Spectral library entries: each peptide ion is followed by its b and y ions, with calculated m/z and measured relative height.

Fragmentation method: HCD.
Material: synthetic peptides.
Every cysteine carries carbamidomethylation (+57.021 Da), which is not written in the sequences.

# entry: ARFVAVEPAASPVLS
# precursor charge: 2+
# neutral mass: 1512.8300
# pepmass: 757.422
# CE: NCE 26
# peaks
106.05  1 <y1>
219.13  33 <y2>
228.15  1 <b2>
318.20  1 <y3>
375.21  1 <b3>
387.22  1 <b7++>
415.26  72 <y4>
435.75  3 <b8++>
471.26  7 <b9++>
474.28  7 <b4>
502.29  20 <y5>
506.78  10 <b10++>
545.32  6 <b5>
550.30  38 <b11++>
573.32  2 <y6>
598.82  38 <b12++>
644.39  42 <b6>
648.36  49 <b13++>
704.90  21 <b14++>
741.41  23 <y8>
773.43  56 <b7>
870.46  10 <y9>
941.52  15 <b9>
969.53  1 <y10>
1012.56  41 <b10>
1099.59  100 <b11>
1196.64  1 <b12>
1295.71  35 <b13>

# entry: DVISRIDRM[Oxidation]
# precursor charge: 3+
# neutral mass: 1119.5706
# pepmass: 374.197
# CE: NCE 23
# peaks
166.05  4 <y1>
215.10  7 <b2>
322.15  1 <y2>
353.69  1 <y5++>
397.20  17 <y6++>
400.22  2 <b7++>
437.18  1 <y3>
453.74  100 <y7++>
503.28  1 <y8++>

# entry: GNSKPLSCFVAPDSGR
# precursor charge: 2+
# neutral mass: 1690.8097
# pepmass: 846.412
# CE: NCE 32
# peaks
172.07  9 <b2>
175.12  5 <y1>
232.14  1 <y2>
259.10  8 <b3>
319.17  40 <y3>
387.20  2 <b4>
434.20  1 <y4>
484.25  7 <b5>
531.25  20 <y5>
597.34  3 <b6>
602.29  20 <y6>
653.32  4 <y12++>
684.37  2 <b7>
701.36  11 <y7>
717.36  3 <y13++>
759.36  2 <b15++>
848.43  11 <y8>
991.47  2 <b9>
1008.46  11 <y9>
1090.54  2 <b10>
1095.49  19 <y10>
1208.57  8 <y11>
1305.63  100 <y12>

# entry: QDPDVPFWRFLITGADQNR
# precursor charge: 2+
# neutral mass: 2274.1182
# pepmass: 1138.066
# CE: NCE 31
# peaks
175.12  2 <y1>
244.09  1 <b2>
289.16  1 <y2>
417.22  12 <y3>
532.25  1 <y4>
555.24  1 <b5>
603.28  1 <y5>
660.31  1 <y6>
761.35  1 <y7>
860.95  5 <y14++>
874.44  1 <y8>
910.48  53 <y15++>
987.52  1 <y9>
1016.52  100 <y17++>
1134.59  1 <y10>
1141.54  1 <b9>
1615.83  1 <b13>
1858.91  1 <b16>

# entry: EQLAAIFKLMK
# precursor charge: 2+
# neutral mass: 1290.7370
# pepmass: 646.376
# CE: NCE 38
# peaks
147.11  28 <y1>
258.11  100 <b2>
278.15  31 <y2>
371.19  18 <b3>
390.25  6 <y6++>
391.24  34 <y3>
425.76  5 <y7++>
442.23  4 <b4>
461.28  6 <y8++>
513.27  5 <b5>
517.83  2 <y9++>
519.33  34 <y4>
666.40  52 <y5>
779.48  29 <y6>
850.52  39 <y7>
921.56  41 <y8>
1014.60  2 <b9>
1034.64  22 <y9>

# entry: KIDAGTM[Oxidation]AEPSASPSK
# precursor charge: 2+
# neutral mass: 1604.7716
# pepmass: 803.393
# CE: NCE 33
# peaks
147.11  14 <y1>
234.14  14 <y2>
242.19  10 <b2>
331.20  100 <y3>
357.21  26 <b3>
418.23  32 <y4>
428.25  10 <b4>
485.27  4 <b5>
489.27  9 <y5>
576.30  6 <y6>
586.32  4 <b6>
638.30  2 <b13++>
673.35  85 <y7>
682.80  2 <y14++>
686.82  2 <b14++>
733.35  4 <b7>
739.35  4 <y15++>
802.39  14 <y8>
804.39  5 <b8>
873.43  20 <y9>
933.43  34 <b9>
1020.47  10 <y10>
1117.52  4 <b11>
1121.51  8 <y11>
1178.54  18 <y12>
1188.56  8 <b12>
1249.57  16 <y13>
1275.59  21 <b13>
1364.60  30 <y14>
1459.67  3 <b15>
1477.68  7 <y15>

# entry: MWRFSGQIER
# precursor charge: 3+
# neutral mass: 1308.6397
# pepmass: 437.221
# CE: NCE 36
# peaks
175.12  100 <y1>
304.16  29 <y2>
417.25  41 <y3>
474.23  4 <b3>
496.77  37 <y8++>
545.30  5 <y4>
589.81  95 <y9++>
602.33  21 <y5>
689.36  18 <y6>
708.33  3 <b5>
765.35  10 <b6>
836.43  35 <y7>
1006.49  3 <b8>

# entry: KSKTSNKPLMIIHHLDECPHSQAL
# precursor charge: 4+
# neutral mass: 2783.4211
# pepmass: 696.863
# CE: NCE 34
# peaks
132.10  47 <y1>
203.14  22 <y2>
216.13  57 <b2>
331.20  7 <y3>
344.23  19 <b3>
387.73  42 <b7++>
418.23  9 <y4>
436.25  24 <b8++>
492.80  15 <b9++>
532.31  13 <b5>
555.29  18 <y5>
558.32  12 <b10++>
614.86  24 <b11++>
615.35  17 <b16+++>
646.35  100 <b6>
652.34  58 <y6>
653.80  30 <y11++>
722.33  23 <y12++>
739.93  67 <b13++>
774.45  66 <b7>
778.87  18 <y13++>
808.46  16 <b14++>
835.41  18 <y14++>
900.93  24 <y15++>
941.41  18 <y8>
957.47  22 <y16++>
1006.00  34 <y17++>
1056.44  26 <y9>
1169.53  21 <y10>
1306.58  16 <y11>